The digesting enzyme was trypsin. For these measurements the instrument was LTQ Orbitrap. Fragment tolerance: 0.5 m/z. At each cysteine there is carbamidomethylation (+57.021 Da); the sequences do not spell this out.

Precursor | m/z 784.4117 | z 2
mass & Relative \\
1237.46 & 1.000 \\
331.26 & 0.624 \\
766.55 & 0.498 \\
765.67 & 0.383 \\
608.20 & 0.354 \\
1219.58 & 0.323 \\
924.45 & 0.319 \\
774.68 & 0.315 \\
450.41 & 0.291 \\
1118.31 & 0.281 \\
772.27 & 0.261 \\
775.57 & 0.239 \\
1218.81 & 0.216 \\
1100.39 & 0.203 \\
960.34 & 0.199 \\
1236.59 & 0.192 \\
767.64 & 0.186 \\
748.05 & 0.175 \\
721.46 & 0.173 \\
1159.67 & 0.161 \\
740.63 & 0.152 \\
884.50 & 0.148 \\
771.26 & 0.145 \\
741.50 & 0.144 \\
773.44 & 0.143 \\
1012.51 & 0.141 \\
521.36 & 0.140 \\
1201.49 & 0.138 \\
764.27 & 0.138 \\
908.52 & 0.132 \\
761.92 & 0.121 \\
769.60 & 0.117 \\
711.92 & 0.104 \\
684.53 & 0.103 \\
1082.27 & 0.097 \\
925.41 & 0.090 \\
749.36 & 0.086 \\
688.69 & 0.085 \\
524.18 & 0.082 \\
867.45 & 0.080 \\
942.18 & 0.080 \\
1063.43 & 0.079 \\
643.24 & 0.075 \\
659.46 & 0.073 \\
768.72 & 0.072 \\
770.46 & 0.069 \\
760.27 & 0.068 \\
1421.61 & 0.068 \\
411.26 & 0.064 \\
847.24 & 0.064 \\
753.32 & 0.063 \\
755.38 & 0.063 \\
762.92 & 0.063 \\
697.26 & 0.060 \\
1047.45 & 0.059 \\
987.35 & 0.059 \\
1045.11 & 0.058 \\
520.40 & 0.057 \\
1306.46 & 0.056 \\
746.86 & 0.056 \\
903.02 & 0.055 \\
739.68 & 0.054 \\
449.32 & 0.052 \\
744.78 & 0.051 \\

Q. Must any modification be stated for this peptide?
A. Reportable modification: yes; a heavy SILAC label on K14.

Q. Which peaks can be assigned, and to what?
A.
450.41 y4+
521.36 y5+
608.20 y6+
721.46 y7+
884.50 y8+
1012.51 y9+
1159.67 y10+
684.53 b6+
847.24 b7+
960.34 b8+
1047.45 b9+
1118.31 b10+
867.45 y8-NH3+
1100.39 b10-H2O+

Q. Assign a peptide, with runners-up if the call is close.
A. SSSFFQYISALPSK(+6)
Confidence: 0.98